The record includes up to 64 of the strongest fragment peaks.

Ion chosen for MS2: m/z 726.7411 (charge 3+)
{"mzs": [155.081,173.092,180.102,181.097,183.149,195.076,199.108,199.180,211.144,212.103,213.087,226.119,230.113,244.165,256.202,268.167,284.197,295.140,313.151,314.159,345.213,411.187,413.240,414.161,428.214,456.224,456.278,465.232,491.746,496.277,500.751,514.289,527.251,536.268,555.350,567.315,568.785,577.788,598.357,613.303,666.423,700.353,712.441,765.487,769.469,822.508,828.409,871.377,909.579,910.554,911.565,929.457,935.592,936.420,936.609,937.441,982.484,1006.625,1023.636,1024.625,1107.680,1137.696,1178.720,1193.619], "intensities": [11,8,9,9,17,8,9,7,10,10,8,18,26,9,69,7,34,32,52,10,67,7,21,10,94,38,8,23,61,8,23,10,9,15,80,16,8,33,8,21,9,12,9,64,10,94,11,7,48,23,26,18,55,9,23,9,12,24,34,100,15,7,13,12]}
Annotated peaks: y3+ +PTK 345.21, y5+ +PL 555.35, y7+ +PI 765.49, y8+ +G 822.51, y9+ +I 935.59, y10+ +A 1006.63, y11+ +T 1107.68, y12+ +A 1178.72, b2+ +[Carbamidomethyl]-II 284.20, b3+ +E 413.24, b4+ +T 514.29, b6+ +AD 700.35, b7+ +Q 828.41, b8+ +T 929.46, b4-H2O+ 496.28, b5-H2O+ 567.32, b9-H2O+ 982.48, a2+ 256.20, IGP internal 268.17
Proposed peptide: [Carbamidomethyl]-IIETADQTAATAIGPIPLPTK
Match confidence: 55%
Close rivals: none close

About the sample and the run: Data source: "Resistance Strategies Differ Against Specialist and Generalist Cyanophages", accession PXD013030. Conditions of this sample: organism: Synechococcus; treatment: cyanophage infection. Digestion of the proteins employed trypsin. Instrument: Q Exactive (fragmentation by HCD).